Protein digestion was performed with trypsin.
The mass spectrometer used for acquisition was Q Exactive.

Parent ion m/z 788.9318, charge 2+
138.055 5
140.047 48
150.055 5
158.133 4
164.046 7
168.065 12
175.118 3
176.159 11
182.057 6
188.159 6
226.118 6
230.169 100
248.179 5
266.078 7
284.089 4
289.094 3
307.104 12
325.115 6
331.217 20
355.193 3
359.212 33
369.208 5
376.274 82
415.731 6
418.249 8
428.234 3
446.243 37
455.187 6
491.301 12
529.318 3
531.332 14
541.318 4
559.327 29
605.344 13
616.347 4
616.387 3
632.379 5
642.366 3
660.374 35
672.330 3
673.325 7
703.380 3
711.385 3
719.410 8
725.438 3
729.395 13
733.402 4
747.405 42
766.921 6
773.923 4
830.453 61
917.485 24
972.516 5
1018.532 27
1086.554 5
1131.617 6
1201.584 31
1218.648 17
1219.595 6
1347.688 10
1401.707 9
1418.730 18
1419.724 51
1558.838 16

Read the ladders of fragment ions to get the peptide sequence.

The neutral mass is 1575.849 Da for the 2+ precursor at m/z 788.9318.

y series from the C-terminal end, starting value H2O + H+ (19.018):
y1 376.274: +357.256 = K(+229.16)
y2 491.301: +115.027 = D
y3 605.344: +114.043 = N
y4 733.402: +128.058 = Q
y5 830.453: +97.051 = P
y6 917.485: +87.032 = S
y7 1018.532: +101.047 = T
y8 1131.617: +113.085 = L/I
y9 1218.648: +87.031 = S
Gap from the last y ion to MH+: 358.21 = E with the terminal +229.16

With a proton (1.007) as the starting point, the b ladder from the N-terminus reads:
b1 359.212: +358.205 = E with the terminal +229.16
b2 446.243: +87.031 = S
b3 559.327: +113.084 = L/I
b4 660.374: +101.047 = T
b5 747.405: +87.031 = S
b7 972.516: +225.111 = possibly P + Q
b8 1086.554: +114.038 = N
b9 1201.584: +115.030 = D
From the final b ion to the whole peptide (MH+ minus water): 357.26 = K(+229.16)

For the matched peptide, [TMT6plex]-ESITSPQNDK[TMT6plex], the calculated mass is 1575.851 Da. The steps do not tell L from I, so the letters chosen there are not shown by the ladders.

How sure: almost certain, 99%
Peak identities: 230.169 intact tag, 376.274 y1, 830.453 y5, 747.405 b5, 446.243 b2, 660.374 b4, 359.212 b1, 1201.584 b9, 559.327 b3, 1018.532 y7, 917.485 y6, 331.217 a1, 1218.648 y9, 531.332 a3, 729.395 b5-H2O, 605.344 y3, 491.301 y2, 418.249 a2, 719.410 a5, 1131.617 y8, 226.118 PQ internal, 415.731 y5²⁺, 455.187 PQND internal, 1086.554 b8, 972.516 b7, 632.379 a4, 733.402 y4, 541.318 b3-H2O, 642.366 b4-H2O, 428.234 b2-H2O